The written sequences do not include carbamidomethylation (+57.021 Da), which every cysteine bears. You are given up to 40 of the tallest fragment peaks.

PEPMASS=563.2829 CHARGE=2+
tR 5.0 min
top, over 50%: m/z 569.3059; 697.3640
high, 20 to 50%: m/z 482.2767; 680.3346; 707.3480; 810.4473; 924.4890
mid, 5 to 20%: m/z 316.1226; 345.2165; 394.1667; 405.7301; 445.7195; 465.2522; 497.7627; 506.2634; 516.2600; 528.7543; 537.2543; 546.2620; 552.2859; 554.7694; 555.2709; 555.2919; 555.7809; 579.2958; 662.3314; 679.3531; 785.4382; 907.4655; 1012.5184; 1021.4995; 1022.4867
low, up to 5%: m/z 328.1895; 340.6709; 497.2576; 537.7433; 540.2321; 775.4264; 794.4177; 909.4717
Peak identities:
- 316.1226: b3
- 328.1895: y3-NH3
- 340.6709: y6-NH3^2
- 345.2165: y3
- 405.7301: y7^2
- 465.2522: y4-NH3
- 482.2767: y4
- 497.2576: y9-H2O^2
- 506.2634: y9^2
- 540.2321: b5-NH3
- 552.2859: y5-NH3
- 554.7694: prec-NH3^2
- 555.2709: prec-NH3^2 iso1
- 569.3059: y5
- 679.3531: y6-H2O
- 680.3346: y6-NH3
- 697.3640: y6
- 810.4473: y7
- 907.4655: y8-NH3
- 924.4890: y8
First choice: NSNLQSHGIR (confidence 99%)
Elemental formula: C45H76N18O16
Calculated monoisotopic mass: 1124.5687 Da
Error: -15.5 ppm
Share of listed intensity explained: 74%
Bond coverage: 7 of 9
Neutral mass: 1124.551 Da
Order not shown by the fragments: G8-R10

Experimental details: Conditions of this sample: organism: Macaca fascicularis; material: sperm. Protein cleavage by trypsin. The instrument in this experiment was timsTOF Pro.